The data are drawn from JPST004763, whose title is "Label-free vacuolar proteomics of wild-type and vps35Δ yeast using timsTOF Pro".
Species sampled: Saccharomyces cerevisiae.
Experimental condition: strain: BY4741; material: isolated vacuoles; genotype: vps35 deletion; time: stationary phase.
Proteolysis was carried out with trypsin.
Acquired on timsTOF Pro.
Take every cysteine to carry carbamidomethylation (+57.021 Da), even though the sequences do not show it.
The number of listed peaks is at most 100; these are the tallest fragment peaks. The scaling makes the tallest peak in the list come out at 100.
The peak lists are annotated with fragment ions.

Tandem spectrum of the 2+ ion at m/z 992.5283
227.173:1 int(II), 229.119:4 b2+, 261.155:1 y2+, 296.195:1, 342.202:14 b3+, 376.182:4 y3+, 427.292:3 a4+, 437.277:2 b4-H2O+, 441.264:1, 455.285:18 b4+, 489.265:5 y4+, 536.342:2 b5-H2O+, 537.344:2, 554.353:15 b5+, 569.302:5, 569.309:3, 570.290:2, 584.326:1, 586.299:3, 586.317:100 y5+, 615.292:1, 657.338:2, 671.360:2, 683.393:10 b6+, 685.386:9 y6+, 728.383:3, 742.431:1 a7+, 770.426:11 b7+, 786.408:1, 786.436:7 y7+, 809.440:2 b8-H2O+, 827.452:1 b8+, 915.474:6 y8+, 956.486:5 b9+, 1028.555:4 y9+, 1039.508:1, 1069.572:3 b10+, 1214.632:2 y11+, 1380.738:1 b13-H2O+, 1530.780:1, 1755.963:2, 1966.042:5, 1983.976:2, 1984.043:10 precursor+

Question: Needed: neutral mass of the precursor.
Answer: 1983.042 Da, found by subtracting 1.00728 from the m/z and multiplying the difference by 2.

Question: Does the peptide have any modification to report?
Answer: None.

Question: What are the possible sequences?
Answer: EVIIVESGELETVPLDNK, probability 99%

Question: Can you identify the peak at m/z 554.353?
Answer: The signal at m/z 554.353 is annotated b5+: the first 5 residues (EVIIV), charge 1+.

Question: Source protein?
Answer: Peptidyl-prolyl cis-trans isomerase D (CPR5, P35176), residues 187 to 204.

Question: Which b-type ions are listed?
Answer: b2, b3, b4, b5, b6, b7, b8, b9 and b10.

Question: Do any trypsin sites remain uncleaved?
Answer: Count: 0.